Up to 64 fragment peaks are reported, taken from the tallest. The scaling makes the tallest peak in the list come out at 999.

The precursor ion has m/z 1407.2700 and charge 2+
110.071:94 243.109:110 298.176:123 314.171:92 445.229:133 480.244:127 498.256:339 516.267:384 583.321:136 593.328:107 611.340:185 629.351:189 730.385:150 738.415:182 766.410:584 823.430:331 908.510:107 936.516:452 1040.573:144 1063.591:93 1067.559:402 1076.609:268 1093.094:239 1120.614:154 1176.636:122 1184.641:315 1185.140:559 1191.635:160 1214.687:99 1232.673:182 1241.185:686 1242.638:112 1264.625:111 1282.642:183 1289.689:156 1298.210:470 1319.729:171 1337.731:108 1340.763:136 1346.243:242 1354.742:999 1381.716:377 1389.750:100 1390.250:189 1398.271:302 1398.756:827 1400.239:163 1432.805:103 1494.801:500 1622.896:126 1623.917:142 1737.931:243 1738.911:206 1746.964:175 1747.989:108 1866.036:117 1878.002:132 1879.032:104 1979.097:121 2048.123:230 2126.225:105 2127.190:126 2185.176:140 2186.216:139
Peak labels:
y9	1076.609
y10 +D	1191.635
y11 +K	1319.729
y12 +I	1432.805
y15 +SQV	1746.964
y16 +M	1878.002
y18 +GL	2048.123
y19 +H	2185.176
y19++	1093.094
y21++ +AI	1185.140
b4	445.229
b5 +A	516.267
b6 +I	629.351
b7 +H	766.410
b8 +G	823.430
b9 +L	936.516
b10 +M	1067.559
b12 +SQ	1282.642
b13 +V	1381.716
b14 +I	1494.801
b15 +K	1622.896
b16 +D	1737.931
b17 +K	1866.036
b18 +L	1979.097
b19++ +F	1063.591
b20++ +N	1120.614
b21++ +Q	1184.641
b22++ +I	1241.185
b23++ +N	1298.210
b24++ +I	1354.742
y21-NH3++	1176.636
b3-H2O	298.176
b5-H2O	498.256
b6-H2O	611.340
b12-H2O	1264.625
b22-NH3++	1232.673
b23-NH3++	1289.689
b24-NH3++	1346.243
a7	738.415
precursor-H2O++	1398.271
precursor-NH3++	1398.756
int. NQ	243.109
int. IEA	314.171
Imm-H	110.071
Peptide candidates:
1. TTIEAIHGLMSQVIKDKLFNQINIS - high, 99%
Mods: none
Elemental formula: C125H209N33O38S
Matched intensity: 82%
Cleavages seen: 20 of 24
From protein: COP9 signalosome complex subunit 5 (COPS5, Q92905)
Species: Homo sapiens
Measured neutral mass: 2812.525 Da
Stretches of unproven order: T1-E4, S11-Q12

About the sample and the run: The sample material stems from Homo sapiens. The experiment used HCD for fragmentation.